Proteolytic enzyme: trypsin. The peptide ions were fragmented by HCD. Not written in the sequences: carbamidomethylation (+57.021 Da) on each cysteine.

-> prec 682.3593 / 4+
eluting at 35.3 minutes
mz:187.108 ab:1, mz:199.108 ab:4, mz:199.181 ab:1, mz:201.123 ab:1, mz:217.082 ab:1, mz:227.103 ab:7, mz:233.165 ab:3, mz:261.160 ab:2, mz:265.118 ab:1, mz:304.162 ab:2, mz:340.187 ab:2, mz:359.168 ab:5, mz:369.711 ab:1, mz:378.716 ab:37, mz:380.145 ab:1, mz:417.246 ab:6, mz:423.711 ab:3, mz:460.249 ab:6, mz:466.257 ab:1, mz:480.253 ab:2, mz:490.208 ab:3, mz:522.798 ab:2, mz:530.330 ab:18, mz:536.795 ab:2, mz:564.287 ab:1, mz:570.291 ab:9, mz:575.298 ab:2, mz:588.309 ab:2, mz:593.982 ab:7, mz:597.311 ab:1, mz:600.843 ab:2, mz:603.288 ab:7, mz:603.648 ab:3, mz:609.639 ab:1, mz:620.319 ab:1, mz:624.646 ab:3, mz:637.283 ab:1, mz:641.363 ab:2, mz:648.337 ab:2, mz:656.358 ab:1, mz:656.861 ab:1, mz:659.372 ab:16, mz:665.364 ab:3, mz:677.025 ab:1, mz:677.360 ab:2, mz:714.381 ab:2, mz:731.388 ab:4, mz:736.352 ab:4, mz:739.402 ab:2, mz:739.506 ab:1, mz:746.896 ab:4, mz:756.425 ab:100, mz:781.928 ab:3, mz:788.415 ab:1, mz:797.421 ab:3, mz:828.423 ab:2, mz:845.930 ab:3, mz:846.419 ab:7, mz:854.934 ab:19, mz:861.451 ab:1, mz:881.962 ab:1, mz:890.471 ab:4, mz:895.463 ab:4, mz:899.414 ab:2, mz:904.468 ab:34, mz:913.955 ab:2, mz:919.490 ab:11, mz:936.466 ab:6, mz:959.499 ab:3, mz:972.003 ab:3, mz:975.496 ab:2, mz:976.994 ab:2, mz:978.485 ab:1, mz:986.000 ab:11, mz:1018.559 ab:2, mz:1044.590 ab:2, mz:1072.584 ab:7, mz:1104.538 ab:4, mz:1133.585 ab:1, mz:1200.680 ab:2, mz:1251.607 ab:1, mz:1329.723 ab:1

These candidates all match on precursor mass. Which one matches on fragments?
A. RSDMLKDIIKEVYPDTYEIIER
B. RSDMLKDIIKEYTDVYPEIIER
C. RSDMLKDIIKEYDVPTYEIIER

Answer: B (RSDMLKDIIKEYTDVYPEIIER). Totals of matched b and y ions: 19 for A, 31 for B and 20 for C.

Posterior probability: 0.99
Fragment matches:
756.43  y6+
378.72  y6++
904.47  b15++
854.93  b14++
530.33  y4+
659.37  y5+
986.00  b16++
919.49  y7+
570.29  b14+++
846.42  b7+
603.29  b5+
1072.58  b9+
227.10  PE internal
417.25  y3+
460.25  y7++
359.17  b3+
731.39  b6+
199.11  PE-CO internal
746.90  b12++
895.46  b15-H2O++
959.50  b8+
797.42  b13++
423.71  b7++
490.21  b4+
845.93  b14-H2O++
665.36  b11++
340.19  PEI internal
480.25  b8++
641.36  y5-H2O+
600.84  b10++
1200.68  b10+
536.80  b9++
976.99  b16-H2O++
304.16  y2+
828.42  y20+++
739.40  y6-NH3+
1018.56  y8+
575.30  a5+
1044.59  a9+
369.71  y6-H2O++
1133.59  y9+
788.42  b13-H2O++
656.86  b11-H2O++ 13C
265.12  YT internal
656.36  b11-H2O++
1329.72  b11+
217.08  TD internal
380.15  YTD internal